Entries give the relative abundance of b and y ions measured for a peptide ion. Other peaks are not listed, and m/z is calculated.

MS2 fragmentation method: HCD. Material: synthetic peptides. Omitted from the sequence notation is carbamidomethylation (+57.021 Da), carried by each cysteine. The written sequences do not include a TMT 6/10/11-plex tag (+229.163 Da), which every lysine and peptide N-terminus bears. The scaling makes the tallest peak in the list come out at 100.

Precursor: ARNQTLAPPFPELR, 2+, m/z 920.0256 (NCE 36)
175.119 / 79.00 <y_1>
288.203 / 100.00 <y_2>
301.207 / 8.00 <b_1>
457.308 / 11.00 <b_2>
492.793 / 18.99 <b_7(2+)>
514.298 / 25.00 <y_4>
541.319 / 26.00 <b_8(2+)>
571.351 / 9.00 <b_3>
589.846 / 8.00 <b_9(2+)>
663.380 / 18.99 <b_10(2+)>
758.420 / 8.00 <y_6>
776.428 / 12.00 <b_12(2+)>
800.458 / 7.00 <b_5>
832.970 / 6.00 <b_13(2+)>
855.472 / 56.98 <y_7>
913.542 / 18.01 <b_6>
926.509 / 18.99 <y_8>
984.579 / 64.99 <b_7>
1039.594 / 10.00 <y_9>
1268.700 / 7.00 <y_11>
1325.753 / 21.00 <b_10>
1382.743 / 15.00 <y_12>
1551.848 / 25.00 <b_12>
1664.932 / 15.00 <b_13>

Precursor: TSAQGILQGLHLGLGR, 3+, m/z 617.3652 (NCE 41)
175.119 / 10.00 <y_1>
232.140 / 5.00 <y_2>
326.698 / 10.00 <y_6(2+)>
331.218 / 5.00 <b_1>
345.224 / 2.00 <y_3>
402.246 / 32.01 <y_4>
411.751 / 1.00 <y_8(2+)>
418.250 / 10.00 <b_2>
489.287 / 24.00 <b_3>
515.330 / 31.01 <y_5>
617.346 / 29.00 <b_4>
652.389 / 26.00 <y_6>
674.367 / 100.00 <b_5>
765.473 / 7.00 <y_7>
787.451 / 39.99 <b_6>
822.494 / 33.01 <y_8>
900.535 / 10.00 <b_7>
950.553 / 18.99 <y_9>
1028.594 / 6.00 <b_8>
1063.637 / 14.00 <y_10>
1085.615 / 6.00 <b_9>
1176.721 / 1.00 <y_11>
1198.699 / 2.00 <b_10>
1233.743 / 2.00 <y_12>

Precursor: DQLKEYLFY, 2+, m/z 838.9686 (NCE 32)
182.081 / 1.00 <y_1>
329.150 / 5.00 <y_2>
345.197 / 15.00 <b_1>
472.302 / 9.00 <b_4(2+)>
473.256 / 7.00 <b_2>
536.824 / 38.99 <b_5(2+)>
586.340 / 6.00 <b_3>
618.355 / 73.00 <b_6(2+)>
674.897 / 100.00 <b_7(2+)>
748.432 / 56.01 <b_8(2+)>
943.598 / 2.00 <b_4>
1072.640 / 3.00 <b_5>
1091.597 / 4.00 <y_6>
1204.682 / 2.00 <y_7>
1235.704 / 3.00 <b_6>
1332.740 / 3.00 <y_8>
1348.788 / 2.00 <b_7>

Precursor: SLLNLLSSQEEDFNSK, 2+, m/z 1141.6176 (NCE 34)
317.202 / 37.01 <b_1>
376.276 / 30.00 <y_1>
430.286 / 60.01 <b_2>
463.308 / 39.99 <y_2>
543.370 / 73.00 <b_3>
577.351 / 26.00 <y_3>
657.413 / 89.99 <b_4>
724.419 / 81.01 <y_4>
770.497 / 100.00 <b_5>
839.446 / 29.00 <y_5>
883.581 / 83.01 <b_6>
968.489 / 18.99 <y_6>
970.613 / 32.01 <b_7>
1057.646 / 8.00 <b_8>
1097.531 / 23.00 <y_7>
1185.704 / 7.00 <b_9>
1312.622 / 29.00 <y_9>
1314.747 / 12.00 <b_10>
1399.654 / 68.02 <y_10>
1512.738 / 27.00 <y_11>
1558.816 / 20.00 <b_12>
1625.822 / 8.00 <y_12>
1739.865 / 11.00 <y_13>

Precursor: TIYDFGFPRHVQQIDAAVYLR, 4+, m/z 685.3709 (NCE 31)
175.119 / 14.00 <y_1>
288.203 / 6.00 <y_2>
444.302 / 12.00 <b_2>
451.266 / 17.00 <y_3>
488.593 / 3.00 <b_10(3+)>
550.335 / 24.00 <y_4>
564.302 / 28.00 <b_12(3+)>
606.988 / 56.98 <b_13(3+)>
621.372 / 31.01 <y_5>
638.356 / 2.00 <y_11(2+)>
644.682 / 10.00 <b_14(3+)>
663.856 / 13.00 <b_9(2+)>
673.030 / 13.00 <y_17(3+)>
683.025 / 26.00 <b_15(3+)>
692.409 / 36.01 <y_6>
706.704 / 10.00 <b_16(3+)>
722.392 / 64.99 <b_4>
730.383 / 3.00 <b_17(3+)>
732.385 / 34.01 <b_10(2+)>
781.919 / 37.01 <b_11(2+)>
807.436 / 100.00 <y_7>
833.463 / 38.99 <y_14(2+)>
845.949 / 50.98 <b_12(2+)>
909.978 / 34.01 <b_13(2+)>
920.520 / 34.01 <y_8>
926.482 / 30.00 <b_6>
935.508 / 11.00 <y_16(2+)>
1024.034 / 6.00 <b_15(2+)>
1048.579 / 18.01 <y_9>
1073.551 / 7.00 <b_7>
1176.637 / 4.00 <y_10>

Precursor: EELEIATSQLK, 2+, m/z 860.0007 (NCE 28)
359.213 / 46.00 <b_1>
376.276 / 89.01 <y_1>
488.255 / 64.99 <b_2>
489.360 / 37.01 <y_2>
601.339 / 40.99 <b_3>
617.418 / 21.00 <y_3>
704.450 / 40.99 <y_4>
730.382 / 100.00 <b_4>
805.498 / 48.00 <y_5>
843.466 / 73.00 <b_5>
876.535 / 77.00 <y_6>
914.503 / 54.00 <b_6>
989.619 / 47.00 <y_7>
1015.551 / 15.00 <b_7>
1102.583 / 5.00 <b_8>
1118.662 / 20.00 <y_8>
1230.641 / 11.00 <b_9>
1231.746 / 14.00 <y_9>
1343.726 / 10.00 <b_10>
1360.788 / 12.00 <y_10>

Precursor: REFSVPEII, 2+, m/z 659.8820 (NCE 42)
132.102 / 16.00 <y_1>
245.186 / 23.00 <y_2>
375.211 / 50.00 <b_4(2+)>
386.271 / 15.00 <b_1>
424.745 / 36.01 <b_5(2+)>
471.281 / 7.00 <y_4>
473.271 / 50.98 <b_6(2+)>
515.314 / 7.00 <b_2>
537.793 / 100.00 <b_7(2+)>
594.335 / 4.00 <b_8(2+)>
662.382 / 8.00 <b_3>
749.414 / 46.00 <b_4>
804.450 / 5.00 <y_7>
848.483 / 45.00 <b_5>
945.536 / 4.00 <b_6>
1074.578 / 52.98 <b_7>

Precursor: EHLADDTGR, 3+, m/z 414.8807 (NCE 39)
167.098 / 1.00 <y_3(2+)>
175.119 / 27.00 <y_1>
232.140 / 4.00 <y_2>
248.639 / 25.00 <b_2(2+)>
305.182 / 4.00 <b_3(2+)>
333.188 / 54.00 <y_3>
359.213 / 75.00 <b_1>
442.715 / 4.00 <y_8(2+)>
448.215 / 25.00 <y_4>
455.727 / 2.00 <b_6(2+)>
496.272 / 100.00 <b_2>
563.242 / 25.00 <y_5>
609.356 / 2.00 <b_3>
634.279 / 37.99 <y_6>
747.363 / 4.00 <y_7>

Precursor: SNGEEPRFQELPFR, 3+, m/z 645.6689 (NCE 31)
175.119 / 16.00 <y_1>
317.202 / 2.00 <b_1>
419.240 / 5.00 <y_3>
431.245 / 1.00 <b_2>
488.267 / 2.00 <b_3>
500.256 / 3.00 <b_7(2+)>
532.324 / 10.00 <y_4>
595.327 / 100.00 <y_9(2+)>
617.309 / 18.99 <b_4>
659.849 / 9.00 <y_10(2+)>
661.367 / 4.00 <y_5>
702.341 / 17.00 <b_10(2+)>
746.352 / 54.00 <b_5>
758.883 / 14.00 <b_11(2+)>
789.425 / 4.00 <y_6>
807.410 / 3.00 <b_12(2+)>
880.944 / 10.00 <b_13(2+)>
936.494 / 6.00 <y_7>